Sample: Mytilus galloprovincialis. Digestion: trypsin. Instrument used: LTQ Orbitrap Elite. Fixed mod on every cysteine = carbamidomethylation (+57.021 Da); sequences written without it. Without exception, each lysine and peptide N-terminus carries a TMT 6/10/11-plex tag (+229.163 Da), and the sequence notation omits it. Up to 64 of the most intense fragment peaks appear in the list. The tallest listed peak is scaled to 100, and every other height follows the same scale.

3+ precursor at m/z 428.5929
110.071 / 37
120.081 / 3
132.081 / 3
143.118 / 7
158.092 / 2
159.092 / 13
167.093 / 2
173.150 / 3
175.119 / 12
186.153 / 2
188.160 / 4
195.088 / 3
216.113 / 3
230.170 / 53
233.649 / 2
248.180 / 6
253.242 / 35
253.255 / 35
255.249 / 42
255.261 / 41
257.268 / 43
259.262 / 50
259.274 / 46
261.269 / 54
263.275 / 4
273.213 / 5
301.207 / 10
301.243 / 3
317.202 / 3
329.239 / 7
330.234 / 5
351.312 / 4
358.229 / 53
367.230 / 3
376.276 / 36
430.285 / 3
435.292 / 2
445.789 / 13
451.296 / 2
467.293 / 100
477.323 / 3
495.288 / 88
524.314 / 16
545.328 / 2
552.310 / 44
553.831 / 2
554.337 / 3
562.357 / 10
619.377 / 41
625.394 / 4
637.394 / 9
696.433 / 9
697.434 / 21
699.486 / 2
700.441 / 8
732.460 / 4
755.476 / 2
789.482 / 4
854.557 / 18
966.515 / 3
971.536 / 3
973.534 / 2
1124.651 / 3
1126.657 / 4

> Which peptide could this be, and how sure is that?
AGHGIGWK
Probability: 0.90
Lower-ranked matches: none found

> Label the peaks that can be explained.
467.293 is a3, 495.288 is b3, 358.229 is b2, 230.170 is tag ion, 552.310 is b4, 619.377 is y3, 110.071 is H immonium, 376.276 is y1, 524.314 is a4, 159.092 is W immonium, 301.207 is b1, 562.357 is y2, 330.234 is a2, 273.213 is a1, 732.460 is y4, 789.482 is y5, 195.088 is int. GH, 545.328 is y2-NH3, 167.093 is int. GH-CO

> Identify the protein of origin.
Pyruvate dehydrogenase phosphatase regulatory subunit (MGAL_10B084078, A0A8B6DJK7), residues 120 to 127.

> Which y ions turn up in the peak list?
y1, y2, y3, y4 and y5.